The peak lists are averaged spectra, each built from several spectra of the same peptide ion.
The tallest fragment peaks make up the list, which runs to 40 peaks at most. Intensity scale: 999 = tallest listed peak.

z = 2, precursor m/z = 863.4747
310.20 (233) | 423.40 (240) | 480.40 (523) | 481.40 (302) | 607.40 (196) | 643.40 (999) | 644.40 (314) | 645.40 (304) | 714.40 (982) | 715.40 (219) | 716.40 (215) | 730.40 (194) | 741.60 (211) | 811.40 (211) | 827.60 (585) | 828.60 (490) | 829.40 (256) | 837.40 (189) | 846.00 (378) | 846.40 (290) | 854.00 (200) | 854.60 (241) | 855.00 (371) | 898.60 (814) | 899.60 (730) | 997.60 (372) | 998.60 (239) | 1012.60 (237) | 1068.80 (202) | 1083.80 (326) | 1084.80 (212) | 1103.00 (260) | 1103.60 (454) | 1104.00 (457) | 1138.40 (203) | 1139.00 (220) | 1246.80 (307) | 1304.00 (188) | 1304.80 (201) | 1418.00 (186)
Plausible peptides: {"LINDTTAVALAYGIYK": "very strong"}
Modifications: none
Matched intensity: 53%
Identified fragments: y(2) at 310.20; y(3) at 423.40; y(4) at 480.40; y(5) at 643.40; y(5) 13C at 644.40; y(6) at 714.40; y(6) 13C at 715.40; y(14)-H2O²⁺ at 741.60; y(7) at 827.60; precursor-H2O²⁺ at 854.60; y(8) at 898.60; y(9) at 997.60; y(9) 13C at 998.60; b(10) at 1012.60; y(10) at 1068.80; b(11) at 1083.80; b(11) 13C at 1084.80; b(12) at 1246.80

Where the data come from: Material from Danio rerio was analysed. Fragmentation was done with CID. Low-resolution MS/MS; allow 0.5 m/z on fragment masses.